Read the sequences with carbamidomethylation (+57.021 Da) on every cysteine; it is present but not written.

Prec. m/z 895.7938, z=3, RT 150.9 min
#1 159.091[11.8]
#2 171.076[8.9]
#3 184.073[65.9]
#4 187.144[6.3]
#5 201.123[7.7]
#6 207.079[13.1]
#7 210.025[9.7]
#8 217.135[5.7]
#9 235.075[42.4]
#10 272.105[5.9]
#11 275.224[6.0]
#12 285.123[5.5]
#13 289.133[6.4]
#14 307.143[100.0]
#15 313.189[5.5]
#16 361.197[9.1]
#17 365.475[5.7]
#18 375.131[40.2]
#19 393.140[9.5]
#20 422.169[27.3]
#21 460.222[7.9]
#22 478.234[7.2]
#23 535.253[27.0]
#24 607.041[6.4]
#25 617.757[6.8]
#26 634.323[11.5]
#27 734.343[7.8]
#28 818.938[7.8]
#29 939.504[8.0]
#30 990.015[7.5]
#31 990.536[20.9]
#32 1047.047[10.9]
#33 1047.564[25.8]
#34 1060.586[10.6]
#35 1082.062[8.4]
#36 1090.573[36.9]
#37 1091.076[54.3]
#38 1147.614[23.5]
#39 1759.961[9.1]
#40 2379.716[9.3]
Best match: M[Oxidation]SGTISNTLEFLVRPFEIVLDCK [very likely]
Modified residues: oxidation on M1
Elemental formula: C119H193N29O37S2
Theoretical neutral mass: 2684.3554 Da
Mass error: +1.6 ppm
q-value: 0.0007
Protein match: Apolipoprotein B-100 (apoba, A0A1S3SQ44)
Position in protein: 2961-2983
Organism: Salmo salar
Labelled peaks: [(307.143, "y2"), (1091.076, "y18^2 iso1"), (235.075, "b2"), (375.131, "b4-18"), (1090.573, "y18^2"), (422.169, "y3"), (535.253, "y4"), (207.079, "a2"), (634.323, "y5"), (1047.047, "y17^2"), (393.140, "b4"), (171.076, "b2-64"), (1082.062, "y18-17^2"), (939.504, "y15^2"), (201.123, "internal IS"), (289.133, "y2-18")]

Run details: Biological source: Salmo salar. Sample details: material: blood plasma. The peptides come from proteins digested with trypsin. Analysis was carried out on Q Exactive.